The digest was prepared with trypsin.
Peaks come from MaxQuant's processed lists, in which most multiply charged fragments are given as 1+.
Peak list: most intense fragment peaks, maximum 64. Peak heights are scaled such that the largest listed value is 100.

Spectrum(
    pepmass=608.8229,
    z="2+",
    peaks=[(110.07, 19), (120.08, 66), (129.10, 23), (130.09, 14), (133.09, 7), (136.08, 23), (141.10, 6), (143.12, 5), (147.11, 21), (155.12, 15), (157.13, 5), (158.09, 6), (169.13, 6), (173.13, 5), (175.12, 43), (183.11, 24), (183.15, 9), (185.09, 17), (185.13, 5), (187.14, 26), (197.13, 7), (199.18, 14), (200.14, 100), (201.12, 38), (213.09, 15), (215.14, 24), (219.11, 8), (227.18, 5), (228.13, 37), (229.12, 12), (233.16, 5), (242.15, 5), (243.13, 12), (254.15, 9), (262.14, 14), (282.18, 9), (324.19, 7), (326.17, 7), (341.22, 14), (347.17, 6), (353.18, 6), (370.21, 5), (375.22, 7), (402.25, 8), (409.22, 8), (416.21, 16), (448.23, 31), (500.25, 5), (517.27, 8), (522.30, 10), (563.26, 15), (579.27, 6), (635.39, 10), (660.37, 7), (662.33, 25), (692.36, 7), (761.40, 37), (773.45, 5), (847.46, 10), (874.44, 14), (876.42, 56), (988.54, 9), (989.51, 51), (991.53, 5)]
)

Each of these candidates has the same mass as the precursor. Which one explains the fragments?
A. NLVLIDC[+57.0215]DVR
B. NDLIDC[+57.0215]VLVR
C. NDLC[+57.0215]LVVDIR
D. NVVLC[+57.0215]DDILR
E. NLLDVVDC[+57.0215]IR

Option E: NLLDVVDC[+57.0215]IR.

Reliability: 0.99
Peak labels: 175.12 = y1 | 448.23 = y3 | 563.26 = y4 | 662.33 = y5 | 761.40 = y6 | 876.42 = y7 | 989.51 = y8 | 228.13 = b2 | 341.22 = b3 | 158.09 = y1-17 | 324.19 = b3-17 | 200.14 = a2 | 199.18 = int LL-28 | 201.12 = int LD-28 | 227.18 = int LL | 229.12 = int LD